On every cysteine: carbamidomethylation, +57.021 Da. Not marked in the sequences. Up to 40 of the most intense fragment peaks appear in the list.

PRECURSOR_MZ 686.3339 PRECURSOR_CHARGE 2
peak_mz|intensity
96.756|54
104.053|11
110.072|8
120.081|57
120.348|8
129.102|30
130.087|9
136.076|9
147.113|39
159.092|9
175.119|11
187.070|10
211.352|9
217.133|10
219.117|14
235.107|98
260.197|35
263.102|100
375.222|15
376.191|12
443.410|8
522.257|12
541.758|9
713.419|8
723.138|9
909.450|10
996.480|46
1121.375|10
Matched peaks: 120.08 [imm(F)], 129.10 [y1-H2O], 130.09 [y1-NH3], 147.11 [y1], 235.11 [a2], 260.20 [y2], 263.10 [b2], 375.22 [y3], 376.19 [b3], 909.45 [y7], 996.48 [y8]
ID: DFLSQCFVDLK - confident, 99%
Modified residues: only the fixed ones
Calculated monoisotopic mass: 1370.6540 Da
Precursor error: -0.6 ppm
Explained intensity: 68%
Cleavages seen: 6 of 10
From protein: ATP synthase subunit b (TRIADDRAFT_63741, B3RRP7)
Order not fixed by the main ion series: D1-F2, Q5-V8

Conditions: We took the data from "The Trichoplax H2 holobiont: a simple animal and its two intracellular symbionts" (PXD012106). The sample material stems from Trichoplax sp. H2. Conditions of this sample: material: whole animals. Enzyme: trypsin. Fragmentation by HCD; spectra measured on Q Exactive.